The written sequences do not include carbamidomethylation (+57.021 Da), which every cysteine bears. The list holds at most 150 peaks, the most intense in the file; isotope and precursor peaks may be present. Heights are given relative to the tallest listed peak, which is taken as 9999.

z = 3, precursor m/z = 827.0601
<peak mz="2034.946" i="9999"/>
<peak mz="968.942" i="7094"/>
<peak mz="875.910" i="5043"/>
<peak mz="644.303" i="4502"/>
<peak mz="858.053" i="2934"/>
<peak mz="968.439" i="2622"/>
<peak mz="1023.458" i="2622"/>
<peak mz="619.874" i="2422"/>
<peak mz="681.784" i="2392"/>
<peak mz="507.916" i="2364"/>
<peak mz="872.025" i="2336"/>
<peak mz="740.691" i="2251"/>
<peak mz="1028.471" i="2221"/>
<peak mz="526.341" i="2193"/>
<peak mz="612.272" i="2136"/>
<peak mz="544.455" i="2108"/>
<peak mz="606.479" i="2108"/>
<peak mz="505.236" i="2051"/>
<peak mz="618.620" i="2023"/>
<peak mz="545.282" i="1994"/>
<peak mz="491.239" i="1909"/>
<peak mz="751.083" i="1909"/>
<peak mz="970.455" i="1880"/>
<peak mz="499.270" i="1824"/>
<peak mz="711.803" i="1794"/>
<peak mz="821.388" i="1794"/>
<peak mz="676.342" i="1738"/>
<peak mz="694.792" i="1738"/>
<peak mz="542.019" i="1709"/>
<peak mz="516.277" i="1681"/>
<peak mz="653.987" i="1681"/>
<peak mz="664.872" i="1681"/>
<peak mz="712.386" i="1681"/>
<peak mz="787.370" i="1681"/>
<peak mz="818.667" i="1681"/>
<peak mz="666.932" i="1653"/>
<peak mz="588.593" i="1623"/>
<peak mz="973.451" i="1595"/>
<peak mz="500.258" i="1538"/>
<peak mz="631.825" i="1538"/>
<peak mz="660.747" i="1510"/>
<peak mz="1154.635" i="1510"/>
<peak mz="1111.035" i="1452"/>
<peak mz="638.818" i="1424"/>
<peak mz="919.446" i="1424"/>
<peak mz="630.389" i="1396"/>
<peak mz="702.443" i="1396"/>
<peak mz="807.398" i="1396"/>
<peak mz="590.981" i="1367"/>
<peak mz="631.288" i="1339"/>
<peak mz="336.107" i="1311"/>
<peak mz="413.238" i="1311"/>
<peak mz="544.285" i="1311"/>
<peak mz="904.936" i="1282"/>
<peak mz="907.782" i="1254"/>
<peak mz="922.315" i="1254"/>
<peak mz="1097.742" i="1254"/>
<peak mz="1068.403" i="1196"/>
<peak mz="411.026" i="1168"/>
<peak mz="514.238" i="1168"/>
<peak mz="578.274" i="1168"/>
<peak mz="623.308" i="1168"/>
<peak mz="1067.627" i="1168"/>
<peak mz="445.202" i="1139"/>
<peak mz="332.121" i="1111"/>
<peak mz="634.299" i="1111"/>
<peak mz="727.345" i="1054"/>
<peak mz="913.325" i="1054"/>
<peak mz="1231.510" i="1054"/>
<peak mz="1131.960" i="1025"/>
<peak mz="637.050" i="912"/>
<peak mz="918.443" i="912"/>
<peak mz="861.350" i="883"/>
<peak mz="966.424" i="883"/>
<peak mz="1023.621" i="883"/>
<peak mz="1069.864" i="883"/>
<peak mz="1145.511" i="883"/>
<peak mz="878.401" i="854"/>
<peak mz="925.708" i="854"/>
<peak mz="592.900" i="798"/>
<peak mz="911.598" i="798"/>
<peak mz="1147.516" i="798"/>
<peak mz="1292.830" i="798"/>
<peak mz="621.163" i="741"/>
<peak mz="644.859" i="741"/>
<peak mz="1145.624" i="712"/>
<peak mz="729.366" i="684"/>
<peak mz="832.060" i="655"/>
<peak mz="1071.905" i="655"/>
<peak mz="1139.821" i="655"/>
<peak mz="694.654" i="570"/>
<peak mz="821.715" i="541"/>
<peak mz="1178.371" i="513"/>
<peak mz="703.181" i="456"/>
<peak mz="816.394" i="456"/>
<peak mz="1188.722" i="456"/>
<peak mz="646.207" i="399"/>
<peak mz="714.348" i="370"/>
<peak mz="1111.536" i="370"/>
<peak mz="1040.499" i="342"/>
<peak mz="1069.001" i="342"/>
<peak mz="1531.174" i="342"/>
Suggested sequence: MEALVNAPAKPNDYSAYPDAEGR
Confidence in the match: probable
Close rivals: n/a
Chemical formula: C107H163N29O37S | Matched intensity: 20% | Backbone bonds with an ion: 7 of 22 | Organism: Caulobacter vibrioides | Neutral mass: 2478.158 Da
Peak labels:
332.121	b3
544.285	b5
644.303	y6
676.342	b13^2
729.366	b7
821.388	parent-NH3^3
875.910	y16^2
878.401	y8
918.443	b17^2
968.439	y18^2
2034.946	y19

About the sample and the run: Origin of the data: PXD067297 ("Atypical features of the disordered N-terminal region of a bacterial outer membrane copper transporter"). The specimen is from Caulobacter vibrioides NA1000. The sample: strain: NA1000; medium: PYE. Peptides were generated by digestion with trypsin. Which instrument? timsTOF Pro.